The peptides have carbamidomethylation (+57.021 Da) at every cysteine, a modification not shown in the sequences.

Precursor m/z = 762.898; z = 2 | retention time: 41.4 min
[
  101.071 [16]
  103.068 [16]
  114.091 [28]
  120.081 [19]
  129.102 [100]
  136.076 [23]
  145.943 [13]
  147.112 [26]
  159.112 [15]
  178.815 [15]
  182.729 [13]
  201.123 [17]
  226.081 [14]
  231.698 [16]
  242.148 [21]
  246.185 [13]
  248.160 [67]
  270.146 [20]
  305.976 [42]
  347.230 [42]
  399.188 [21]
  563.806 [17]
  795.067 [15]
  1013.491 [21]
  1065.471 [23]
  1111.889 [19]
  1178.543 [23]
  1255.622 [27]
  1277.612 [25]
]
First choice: [+42.0106]-VQELGHGCAALVTK - very weak, 35%
Measured neutral mass: 1523.781 Da
Explained peaks: 129.102 y1-H2O, 248.160 y2, 347.230 y3, 114.091 a1, 1255.622 y12, 147.112 y1, 1277.612 b12, 1178.543 b11, 1065.471 b10, 242.148 a2, 399.188 b3, 270.146 b2, 563.806 y11 2+, 201.123 int. VT, 101.071 imm Q

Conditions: The biological source of the sample is Homo sapiens. The sample: run type: fraction series; material: kidney cortex biopsy, pooled; fraction: gel slice 04. Enzyme: trypsin. Tandem mass spectra were obtained on Q Exactive HF.